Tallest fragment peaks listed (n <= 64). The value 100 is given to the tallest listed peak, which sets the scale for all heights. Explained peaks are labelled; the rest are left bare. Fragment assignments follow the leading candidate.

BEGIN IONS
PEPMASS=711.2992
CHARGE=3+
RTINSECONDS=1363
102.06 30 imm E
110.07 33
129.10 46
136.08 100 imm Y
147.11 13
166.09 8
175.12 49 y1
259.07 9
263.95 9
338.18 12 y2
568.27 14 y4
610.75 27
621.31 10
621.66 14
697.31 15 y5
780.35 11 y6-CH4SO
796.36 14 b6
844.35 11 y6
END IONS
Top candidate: KVM[+15.9949]EYEYEAEM[+15.9949]EETYR
Probability: 90%
Mods: oxidation on M3 and oxidation on M11
Chemical formula: C91H134N20O35S2
Monoisotopic mass: 2130.8762 Da
Matched intensity: 60%
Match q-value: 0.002
Precursor neutral mass: 2130.876 Da

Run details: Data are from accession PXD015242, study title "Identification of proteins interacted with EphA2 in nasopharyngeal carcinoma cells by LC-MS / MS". Species: Homo sapiens. The sample: strain: 5-8F nasopharyngeal carcinoma cell line; material: cell lysate; health: nasopharyngeal carcinoma; extract: anti-EphA2 co-immunoprecipitate, SDS-PAGE in-gel tryptic digest. Proteolysis was carried out with trypsin. The instrument was Q Exactive, and the fragmentation method was HCD.